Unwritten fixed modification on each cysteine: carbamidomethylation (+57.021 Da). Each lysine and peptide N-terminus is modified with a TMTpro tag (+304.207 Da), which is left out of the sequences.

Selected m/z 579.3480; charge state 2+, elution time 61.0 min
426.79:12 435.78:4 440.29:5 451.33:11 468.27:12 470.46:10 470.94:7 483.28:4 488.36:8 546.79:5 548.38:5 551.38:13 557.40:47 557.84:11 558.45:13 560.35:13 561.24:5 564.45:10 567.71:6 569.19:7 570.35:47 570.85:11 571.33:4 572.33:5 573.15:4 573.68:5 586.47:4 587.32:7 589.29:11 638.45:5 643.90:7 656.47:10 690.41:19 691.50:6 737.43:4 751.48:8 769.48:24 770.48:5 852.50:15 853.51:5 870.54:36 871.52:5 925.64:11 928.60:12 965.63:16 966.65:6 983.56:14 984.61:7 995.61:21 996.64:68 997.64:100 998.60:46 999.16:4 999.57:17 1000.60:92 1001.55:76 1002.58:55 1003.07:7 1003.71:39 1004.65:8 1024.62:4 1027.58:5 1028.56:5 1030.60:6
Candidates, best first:
1) YTSLTLR - secure
Elemental formula: C46[13C]7H89N11[15N]2O15
Monoisotopic mass: 1156.6777 Da
Mass error: +3.3 ppm
Share of listed intensity explained: 26%
Neutral mass: 1156.681 Da
Order taken from the database: none
Assignments:
426.79 12 unassigned
435.78 4 unassigned
440.29 5 a1
451.33 11 unassigned
468.27 12 b1
470.46 10 unassigned
470.94 7 unassigned
483.28 4 unassigned
488.36 8 unassigned
546.79 5 unassigned
548.38 5 unassigned
551.38 13 b2-18
557.40 47 unassigned
557.84 11 unassigned
558.45 13 unassigned
560.35 13 unassigned
561.24 5 unassigned
564.45 10 unassigned
567.71 6 unassigned
569.19 7 unassigned
570.35 47 p-18^2
570.85 11 unassigned
571.33 4 unassigned
572.33 5 y5-17
573.15 4 unassigned
573.68 5 unassigned
586.47 4 unassigned
587.32 7 unassigned
589.29 11 y5
638.45 5 b3-18
643.90 7 unassigned
656.47 10 b3
690.41 19 y6
691.50 6 y6 13C
737.43 4 unassigned
751.48 8 b4-18
769.48 24 b4
770.48 5 b4 13C
852.50 15 b5-18
853.51 5 b5-18 13C
870.54 36 b5
871.52 5 b5 13C
925.64 11 unassigned
928.60 12 unassigned
965.63 16 b6-18
966.65 6 b6-18 13C
983.56 14 b6
984.61 7 b6 13C
995.61 21 unassigned
996.64 68 unassigned
997.64 100 unassigned
998.60 46 unassigned
999.16 4 unassigned
999.57 17 unassigned
1000.60 92 unassigned
1001.55 76 unassigned
1002.58 55 unassigned
1003.07 7 unassigned
1003.71 39 unassigned
1004.65 8 unassigned
1024.62 4 unassigned
1027.58 5 unassigned
1028.56 5 unassigned
1030.60 6 unassigned

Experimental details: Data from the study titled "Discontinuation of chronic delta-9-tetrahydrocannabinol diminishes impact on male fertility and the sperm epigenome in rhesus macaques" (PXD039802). Organism of origin: Macaca mulatta. The proteins had been digested by trypsin. These spectra were measured on Orbitrap Fusion. MS2 resolution: low (0.5 m/z tolerance).